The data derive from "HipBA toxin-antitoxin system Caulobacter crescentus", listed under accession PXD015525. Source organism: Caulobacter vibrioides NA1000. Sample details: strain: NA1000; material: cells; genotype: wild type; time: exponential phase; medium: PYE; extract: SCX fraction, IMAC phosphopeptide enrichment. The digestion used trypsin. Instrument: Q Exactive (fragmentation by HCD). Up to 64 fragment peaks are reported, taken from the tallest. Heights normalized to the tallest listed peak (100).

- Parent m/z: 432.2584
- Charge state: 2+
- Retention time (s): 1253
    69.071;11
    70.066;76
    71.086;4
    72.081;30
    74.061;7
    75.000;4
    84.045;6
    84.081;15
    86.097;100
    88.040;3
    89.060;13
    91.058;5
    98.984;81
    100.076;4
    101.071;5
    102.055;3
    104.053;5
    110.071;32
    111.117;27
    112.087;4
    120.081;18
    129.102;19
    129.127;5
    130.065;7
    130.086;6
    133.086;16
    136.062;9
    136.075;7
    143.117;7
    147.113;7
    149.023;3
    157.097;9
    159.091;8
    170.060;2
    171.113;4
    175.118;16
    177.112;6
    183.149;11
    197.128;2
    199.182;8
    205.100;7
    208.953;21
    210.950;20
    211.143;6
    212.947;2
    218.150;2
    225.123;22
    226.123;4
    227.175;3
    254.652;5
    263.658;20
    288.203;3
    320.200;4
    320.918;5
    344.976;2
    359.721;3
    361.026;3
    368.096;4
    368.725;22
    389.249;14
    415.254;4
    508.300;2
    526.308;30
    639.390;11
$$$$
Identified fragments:
y1 +R: 175.118
y2 +L: 288.203
y3 +T: 389.249
y4 +H: 526.308
y4^2+: 263.658
y5 +L: 639.390
y5^2+: 320.200
y6^2+ +P: 368.725
b2 +[+27.9949]-VP: 225.123
y4-H2O: 508.300
y4-H2O^2+: 254.652
y6-H2O^2+: 359.721
a1: 100.076
a2: 197.128
internal-PL-CO: 183.149
internal-PL: 211.143
imm. P: 70.066
imm. V: 72.081
imm. T: 74.061
imm. L/I: 86.097
imm. H: 110.071
imm. R-NH3: 112.087
Top candidate: [+27.9949]-VPLHTLR
ID confidence: 85%
Not ruled out: another sequence or form 15%
Modifications: formylation on the N-terminus; Theoretical neutral mass: 862.5025 Da; Precursor mass error: -0.3 ppm; Matched intensity: 51%; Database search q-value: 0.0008; Taxon: Caulobacter vibrioides; Neutral mass: 862.502 Da